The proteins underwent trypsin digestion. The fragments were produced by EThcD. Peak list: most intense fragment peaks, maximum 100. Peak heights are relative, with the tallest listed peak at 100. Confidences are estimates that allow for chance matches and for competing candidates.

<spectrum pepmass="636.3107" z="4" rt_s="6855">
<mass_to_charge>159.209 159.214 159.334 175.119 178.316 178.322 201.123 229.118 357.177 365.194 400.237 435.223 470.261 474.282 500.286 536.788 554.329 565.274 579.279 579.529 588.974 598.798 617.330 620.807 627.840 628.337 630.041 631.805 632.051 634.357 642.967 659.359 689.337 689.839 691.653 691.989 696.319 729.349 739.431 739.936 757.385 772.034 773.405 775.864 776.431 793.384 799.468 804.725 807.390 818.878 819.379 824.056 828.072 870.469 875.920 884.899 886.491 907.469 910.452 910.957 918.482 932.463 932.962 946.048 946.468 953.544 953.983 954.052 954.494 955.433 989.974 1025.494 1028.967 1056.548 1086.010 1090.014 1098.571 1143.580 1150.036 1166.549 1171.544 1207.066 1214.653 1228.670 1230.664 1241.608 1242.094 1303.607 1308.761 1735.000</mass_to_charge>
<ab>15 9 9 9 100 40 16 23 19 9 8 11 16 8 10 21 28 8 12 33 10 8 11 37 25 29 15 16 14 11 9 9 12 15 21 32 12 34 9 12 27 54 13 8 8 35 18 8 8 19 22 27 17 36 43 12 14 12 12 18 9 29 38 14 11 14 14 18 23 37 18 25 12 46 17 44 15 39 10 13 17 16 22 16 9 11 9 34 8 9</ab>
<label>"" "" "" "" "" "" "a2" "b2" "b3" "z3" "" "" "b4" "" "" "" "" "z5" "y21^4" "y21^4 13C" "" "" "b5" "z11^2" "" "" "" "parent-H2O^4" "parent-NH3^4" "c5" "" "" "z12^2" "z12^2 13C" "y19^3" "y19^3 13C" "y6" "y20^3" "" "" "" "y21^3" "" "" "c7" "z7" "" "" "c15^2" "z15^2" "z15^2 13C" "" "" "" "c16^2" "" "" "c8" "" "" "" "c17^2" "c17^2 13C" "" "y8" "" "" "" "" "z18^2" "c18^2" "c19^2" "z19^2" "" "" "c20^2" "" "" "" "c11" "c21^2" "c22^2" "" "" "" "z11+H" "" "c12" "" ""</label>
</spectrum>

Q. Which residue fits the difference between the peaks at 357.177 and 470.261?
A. Spacing 113.084 -> leucine or isoleucine (L/I), residue mass 113.084.

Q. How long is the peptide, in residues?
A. Peptide length = 23 residues.

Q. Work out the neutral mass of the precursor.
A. The neutral mass is 2541.214 Da, from (m/z − 1.00728) × 4.

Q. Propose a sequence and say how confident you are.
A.
* DIQLFAAMSGDHNPVHLDAEYAK: 0.90
Probable co-eluting peptide: LSWLNGQWLR/2 at m/z 636.85, with y1 175.119, y3 474.282, b4 500.286, y5 659.359, y6 773.405, y7 886.491, b9 1098.571